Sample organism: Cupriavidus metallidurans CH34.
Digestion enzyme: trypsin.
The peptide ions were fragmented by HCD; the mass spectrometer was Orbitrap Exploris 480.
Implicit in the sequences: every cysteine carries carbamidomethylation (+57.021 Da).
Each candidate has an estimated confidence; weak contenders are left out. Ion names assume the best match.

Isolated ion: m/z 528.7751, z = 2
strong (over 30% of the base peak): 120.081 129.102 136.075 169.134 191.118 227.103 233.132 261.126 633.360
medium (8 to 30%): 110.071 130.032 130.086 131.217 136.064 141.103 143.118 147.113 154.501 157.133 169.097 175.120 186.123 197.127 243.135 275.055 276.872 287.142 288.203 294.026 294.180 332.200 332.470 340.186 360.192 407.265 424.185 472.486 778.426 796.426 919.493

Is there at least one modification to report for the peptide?
Yes, it has oxidation on M1.

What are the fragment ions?
120.081: imm F, 233.132: a_2, 136.075: imm Y, 633.360: y_5, 261.126: b_2, 129.102: y_1-H2O, 227.103: int PE, 147.113: y_1, 796.426: y_6, 340.186: int PEL, 294.180: y_2, 130.086: y_1-NH3, 407.265: y_3, 243.135: int EL, 424.185: b_3, 360.192: b_3-CH4SO, 197.127: b_2-CH4SO

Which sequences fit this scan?
M[Oxidation]LYPELFK
Confidence: near certain

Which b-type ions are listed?
b2 and b3.

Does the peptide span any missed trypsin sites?
Zero missed sites.